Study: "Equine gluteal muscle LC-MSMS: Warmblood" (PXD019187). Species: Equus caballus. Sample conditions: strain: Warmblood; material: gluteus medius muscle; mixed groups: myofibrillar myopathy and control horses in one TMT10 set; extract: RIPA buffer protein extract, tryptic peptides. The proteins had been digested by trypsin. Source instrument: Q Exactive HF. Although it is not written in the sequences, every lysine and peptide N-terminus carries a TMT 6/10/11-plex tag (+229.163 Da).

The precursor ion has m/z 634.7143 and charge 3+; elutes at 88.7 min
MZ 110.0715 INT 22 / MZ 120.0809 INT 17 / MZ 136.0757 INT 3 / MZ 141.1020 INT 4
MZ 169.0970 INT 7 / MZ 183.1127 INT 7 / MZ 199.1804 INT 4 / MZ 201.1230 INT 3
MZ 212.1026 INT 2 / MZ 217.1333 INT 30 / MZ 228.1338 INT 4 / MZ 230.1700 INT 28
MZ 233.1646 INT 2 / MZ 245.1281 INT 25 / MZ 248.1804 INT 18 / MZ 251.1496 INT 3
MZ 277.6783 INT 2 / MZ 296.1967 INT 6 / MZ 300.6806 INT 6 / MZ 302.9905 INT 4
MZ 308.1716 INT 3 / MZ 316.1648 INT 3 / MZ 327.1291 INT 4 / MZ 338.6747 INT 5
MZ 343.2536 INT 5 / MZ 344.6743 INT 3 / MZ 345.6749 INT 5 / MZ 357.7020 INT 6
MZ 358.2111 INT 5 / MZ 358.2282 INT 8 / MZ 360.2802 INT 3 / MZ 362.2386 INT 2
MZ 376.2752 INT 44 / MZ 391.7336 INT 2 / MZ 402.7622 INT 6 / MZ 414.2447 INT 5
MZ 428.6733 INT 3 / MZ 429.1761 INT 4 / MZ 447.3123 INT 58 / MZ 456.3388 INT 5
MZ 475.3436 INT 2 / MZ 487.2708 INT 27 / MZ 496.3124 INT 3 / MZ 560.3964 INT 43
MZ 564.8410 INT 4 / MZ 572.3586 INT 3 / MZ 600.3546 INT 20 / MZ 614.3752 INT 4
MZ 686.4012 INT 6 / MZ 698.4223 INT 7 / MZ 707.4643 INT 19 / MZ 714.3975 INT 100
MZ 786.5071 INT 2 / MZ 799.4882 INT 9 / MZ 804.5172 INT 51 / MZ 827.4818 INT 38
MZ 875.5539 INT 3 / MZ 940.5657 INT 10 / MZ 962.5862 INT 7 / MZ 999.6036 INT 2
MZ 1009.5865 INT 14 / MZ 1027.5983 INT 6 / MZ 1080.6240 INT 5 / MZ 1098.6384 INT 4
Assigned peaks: Imm-F = 120.0809, internal AP-CO = 141.1020, internal AP = 169.0970, internal LS-H2O = 183.1127, internal LS = 201.1230, internal PF-CO = 217.1333, internal LN = 228.1338, intact tag = 230.1700, internal PF = 245.1281, internal APF = 316.1648, internal PFL = 358.2111, b1 = 358.2282, y1 = 376.2752, y5 2+ = 402.7622, y2 = 447.3123, b2 = 487.2708, y3 = 560.3964, a3 = 572.3586, b3 = 600.3546, a4 = 686.4012, y4 = 707.4643, b4 = 714.3975, a5 = 799.4882, y5 = 804.5172, b5 = 827.4818, y6 = 875.5539, b6 = 940.5657, y7 = 962.5862, a7 = 999.6036, b7-H2O = 1009.5865, b7 = 1027.5983, b8-H2O = 1080.6240, b8 = 1098.6384
Top candidate: QELNILSAPFLAK
ID confidence: firm, 99%
Other possibilities: none found
Calculated mass: 1901.1392 Da
Intensity explained: 80%
Bonds covered: 12 of 12
Source protein: Alpha-hemoglobin-stabilizing protein (AHSP, F6RTV5)
Residues: 72-84
Organism: Equus caballus
Order not shown by the fragments: none